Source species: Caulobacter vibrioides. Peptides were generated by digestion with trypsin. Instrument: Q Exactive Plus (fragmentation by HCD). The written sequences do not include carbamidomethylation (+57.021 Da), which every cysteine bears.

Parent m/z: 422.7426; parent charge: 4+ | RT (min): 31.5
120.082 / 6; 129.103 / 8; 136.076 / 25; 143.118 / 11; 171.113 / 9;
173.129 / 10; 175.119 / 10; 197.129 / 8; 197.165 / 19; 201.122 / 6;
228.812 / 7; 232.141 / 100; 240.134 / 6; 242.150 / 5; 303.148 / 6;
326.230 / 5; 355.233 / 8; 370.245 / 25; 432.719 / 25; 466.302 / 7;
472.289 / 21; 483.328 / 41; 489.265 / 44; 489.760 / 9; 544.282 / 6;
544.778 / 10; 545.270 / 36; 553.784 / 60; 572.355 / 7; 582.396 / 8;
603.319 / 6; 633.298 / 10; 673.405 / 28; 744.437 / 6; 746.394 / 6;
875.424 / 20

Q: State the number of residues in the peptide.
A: The peptide has 14 residues.

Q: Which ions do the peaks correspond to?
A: 136.08 (Imm-Y); 175.12 (y1); 232.14 (y2); 240.13 (b2-NH3); 242.15 (int(QL)); 355.23 (int(QLI)); 370.25 (b3); 432.72 (y7^2); 466.30 (b4-NH3); 483.33 (b4); 489.27 (y8^2); 544.78 (y9-H2O^2); 545.27 (y5); 553.78 (y9^2); 572.36 (b9^2); 582.40 (b5); 603.32 (y10^2)

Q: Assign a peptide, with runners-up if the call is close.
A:
#1 KQLIVELYRPTDGR: 99%